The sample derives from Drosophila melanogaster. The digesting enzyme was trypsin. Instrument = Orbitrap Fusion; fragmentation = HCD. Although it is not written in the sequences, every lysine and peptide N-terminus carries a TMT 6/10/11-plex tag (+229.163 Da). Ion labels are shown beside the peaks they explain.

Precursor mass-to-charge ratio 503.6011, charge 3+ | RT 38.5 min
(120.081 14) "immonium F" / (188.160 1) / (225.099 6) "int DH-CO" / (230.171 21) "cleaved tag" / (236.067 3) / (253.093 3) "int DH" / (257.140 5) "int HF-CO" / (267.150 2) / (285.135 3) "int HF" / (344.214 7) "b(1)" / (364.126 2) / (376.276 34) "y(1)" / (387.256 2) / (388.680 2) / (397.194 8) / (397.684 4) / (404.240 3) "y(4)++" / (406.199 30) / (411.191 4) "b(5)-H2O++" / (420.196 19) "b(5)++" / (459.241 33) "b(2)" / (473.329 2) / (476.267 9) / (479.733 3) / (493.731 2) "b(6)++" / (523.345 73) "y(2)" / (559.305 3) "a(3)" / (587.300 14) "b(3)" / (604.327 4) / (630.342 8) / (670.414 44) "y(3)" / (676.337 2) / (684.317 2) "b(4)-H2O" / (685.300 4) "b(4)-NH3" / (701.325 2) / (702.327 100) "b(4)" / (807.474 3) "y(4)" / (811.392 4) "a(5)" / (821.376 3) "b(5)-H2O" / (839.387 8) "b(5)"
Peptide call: NDQDHFFK
Est. probability: 0.99
Mods: only the fixed ones
Precursor error: -0.7 ppm
Explained intensity: 83%
Cleavages seen: 7 of 7
Protein: Tiggrin (Tig, Q9VMD9)
Residues: 739-746
Taxon: Drosophila melanogaster